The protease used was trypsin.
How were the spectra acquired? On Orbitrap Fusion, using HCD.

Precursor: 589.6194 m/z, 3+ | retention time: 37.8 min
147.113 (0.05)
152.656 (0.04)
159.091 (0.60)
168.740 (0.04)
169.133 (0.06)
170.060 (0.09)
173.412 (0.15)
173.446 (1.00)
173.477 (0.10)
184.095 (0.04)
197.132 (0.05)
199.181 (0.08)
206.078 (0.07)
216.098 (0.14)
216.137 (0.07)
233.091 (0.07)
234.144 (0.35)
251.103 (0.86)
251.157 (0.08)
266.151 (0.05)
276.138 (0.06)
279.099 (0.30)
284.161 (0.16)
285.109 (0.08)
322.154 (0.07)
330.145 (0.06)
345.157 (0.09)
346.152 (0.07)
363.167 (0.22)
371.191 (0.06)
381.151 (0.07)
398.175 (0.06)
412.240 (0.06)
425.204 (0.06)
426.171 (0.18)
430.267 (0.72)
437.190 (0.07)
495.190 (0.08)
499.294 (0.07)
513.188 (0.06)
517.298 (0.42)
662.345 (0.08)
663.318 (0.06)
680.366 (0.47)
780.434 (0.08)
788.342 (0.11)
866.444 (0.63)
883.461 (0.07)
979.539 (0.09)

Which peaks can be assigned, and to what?
m/z 147.113: y1 +K
m/z 234.144: y2 +S
m/z 430.267: y4 +PV
m/z 517.298: y5 +S
m/z 680.366: y6 +Y
m/z 866.444: y7 +W
m/z 979.539: y8 +I
m/z 279.099: b2 +DY
m/z 426.171: b3 +F
m/z 513.188: b4 +S
m/z 216.137: y2-H2O
m/z 499.294: y5-H2O
m/z 662.345: y6-H2O
m/z 425.204: y7-NH3++
m/z 495.190: b4-H2O
m/z 251.103: a2
m/z 398.175: a3
m/z 216.098: internal SQ
m/z 266.151: internal SPV-H2O
m/z 284.161: internal SPV
m/z 345.157: internal FSQ-H2O
m/z 363.167: internal FSQ
m/z 371.191: internal SPVS
m/z 159.091: imm. W

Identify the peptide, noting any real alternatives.
DYFSQFIWYSPVSK
Assignment confidence: 99%
Next best: none

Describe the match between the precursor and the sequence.
Compared with the calculated m/z (589.6190), the error amounts to +0.7 ppm.

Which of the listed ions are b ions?
b2, b3 and b4.

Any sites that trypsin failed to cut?
Missed cleavages: none.

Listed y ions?
y1, y2, y4, y5, y6, y7 and y8.